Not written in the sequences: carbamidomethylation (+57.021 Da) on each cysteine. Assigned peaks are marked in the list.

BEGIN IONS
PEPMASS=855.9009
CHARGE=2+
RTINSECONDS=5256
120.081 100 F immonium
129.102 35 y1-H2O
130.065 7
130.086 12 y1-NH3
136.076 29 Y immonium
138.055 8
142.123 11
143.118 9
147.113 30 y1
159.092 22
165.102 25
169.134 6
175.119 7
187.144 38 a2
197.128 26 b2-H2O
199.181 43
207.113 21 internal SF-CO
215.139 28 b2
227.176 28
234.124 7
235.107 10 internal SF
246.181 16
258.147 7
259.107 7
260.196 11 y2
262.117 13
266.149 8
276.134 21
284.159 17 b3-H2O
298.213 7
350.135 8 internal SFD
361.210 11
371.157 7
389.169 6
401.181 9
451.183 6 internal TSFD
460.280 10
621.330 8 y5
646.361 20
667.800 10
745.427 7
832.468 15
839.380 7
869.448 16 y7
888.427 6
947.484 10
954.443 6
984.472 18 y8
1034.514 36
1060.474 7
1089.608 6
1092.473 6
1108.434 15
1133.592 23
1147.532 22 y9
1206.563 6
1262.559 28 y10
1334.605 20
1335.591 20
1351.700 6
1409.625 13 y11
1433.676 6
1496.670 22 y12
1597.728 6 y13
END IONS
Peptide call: ITSFDYDTFTMELK - 0.99
Modified residues: none | Monoisotopic mass: 1709.7858 Da | Intensity explained: 49% | Bonds covered: 10 of 13 | Residues whose order the peaks leave open: T8-F9, T10-E12

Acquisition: The sample was taken from Dicentrarchus labrax. Proteins were cut into peptides with trypsin. Mass spectrometer used: Orbitrap Exploris 480.